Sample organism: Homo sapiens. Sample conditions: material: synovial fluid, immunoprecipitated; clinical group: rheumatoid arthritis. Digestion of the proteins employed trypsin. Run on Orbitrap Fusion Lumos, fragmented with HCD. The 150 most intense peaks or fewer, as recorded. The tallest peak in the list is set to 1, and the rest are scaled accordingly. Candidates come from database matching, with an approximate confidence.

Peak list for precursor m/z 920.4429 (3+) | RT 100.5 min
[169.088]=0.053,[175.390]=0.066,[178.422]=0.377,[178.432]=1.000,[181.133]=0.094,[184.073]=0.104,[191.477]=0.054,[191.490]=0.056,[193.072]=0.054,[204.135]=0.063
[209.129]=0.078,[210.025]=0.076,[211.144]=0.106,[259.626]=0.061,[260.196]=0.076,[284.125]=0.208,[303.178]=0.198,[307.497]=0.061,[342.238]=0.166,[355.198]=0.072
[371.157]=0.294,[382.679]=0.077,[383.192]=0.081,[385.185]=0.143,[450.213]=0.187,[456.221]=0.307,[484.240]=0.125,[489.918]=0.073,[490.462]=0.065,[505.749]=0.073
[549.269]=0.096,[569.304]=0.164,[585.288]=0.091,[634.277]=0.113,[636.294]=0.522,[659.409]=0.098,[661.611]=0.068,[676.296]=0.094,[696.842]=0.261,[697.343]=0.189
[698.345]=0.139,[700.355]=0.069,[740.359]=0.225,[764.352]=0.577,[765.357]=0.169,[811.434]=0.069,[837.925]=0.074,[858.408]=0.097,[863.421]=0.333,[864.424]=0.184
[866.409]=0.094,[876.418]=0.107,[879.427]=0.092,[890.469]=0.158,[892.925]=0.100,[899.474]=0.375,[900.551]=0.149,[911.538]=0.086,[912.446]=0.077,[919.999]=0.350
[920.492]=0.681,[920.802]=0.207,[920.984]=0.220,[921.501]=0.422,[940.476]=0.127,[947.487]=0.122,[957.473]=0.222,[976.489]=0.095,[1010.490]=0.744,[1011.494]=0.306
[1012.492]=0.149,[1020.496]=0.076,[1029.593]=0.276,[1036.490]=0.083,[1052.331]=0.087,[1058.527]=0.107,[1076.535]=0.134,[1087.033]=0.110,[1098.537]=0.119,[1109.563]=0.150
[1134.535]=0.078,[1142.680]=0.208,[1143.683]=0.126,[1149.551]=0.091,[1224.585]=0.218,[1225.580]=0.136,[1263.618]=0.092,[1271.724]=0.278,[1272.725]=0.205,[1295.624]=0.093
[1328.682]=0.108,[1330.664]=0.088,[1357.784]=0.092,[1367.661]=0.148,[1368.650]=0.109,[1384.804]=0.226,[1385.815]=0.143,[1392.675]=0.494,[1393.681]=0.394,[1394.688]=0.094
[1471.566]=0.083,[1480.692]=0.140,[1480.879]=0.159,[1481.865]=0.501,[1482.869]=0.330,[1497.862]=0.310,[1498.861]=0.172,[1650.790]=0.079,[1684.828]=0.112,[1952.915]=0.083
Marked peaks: 284.125 [PAD internal]; 303.178 [y2]; 371.157 [b4-H2O]; 382.679 [y5++]; 383.192 [PADV internal]; 450.213 [y3]; 484.240 [b5-H2O]; 505.749 [y7++]; 585.288 [b6-H2O]; 636.294 [y4]; 696.842 [y11++]; 697.343 [y11++ isotope]; 700.355 [y5-CH4SO]; 740.359 [y12++]; 764.352 [y5]; 765.357 [y5 isotope]; 858.408 [b8-H2O]; 863.421 [y6]; 864.424 [y6 isotope]; 876.418 [b8]; 892.925 [y15++]; 957.473 [b9-H2O]; 1010.490 [y7]; 1011.494 [y7 isotope]; 1012.492 [y7 2nd isotope]; 1058.527 [b10-H2O]; 1076.535 [b10]; 1109.563 [y8]; 1224.585 [y9]; 1225.580 [y9 isotope]; 1263.618 [y22-NH3++]; 1295.624 [y10]; 1328.682 [y11-CH4SO]; 1367.661 [b13]; 1392.675 [y11]; 1393.681 [y11 isotope]; 1394.688 [y11 2nd isotope]
Suggested sequence: ESATITC[Carbamidomethyl]LVTGFSPADVFVQWM[Oxidation]QR (confidence 0.99)
Molecular formula: C122H187N31O38S2
Calculated mass: 2758.3095 Da
Precursor mass error: -0.9 ppm
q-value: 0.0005
Precursor neutral mass: 2758.307 Da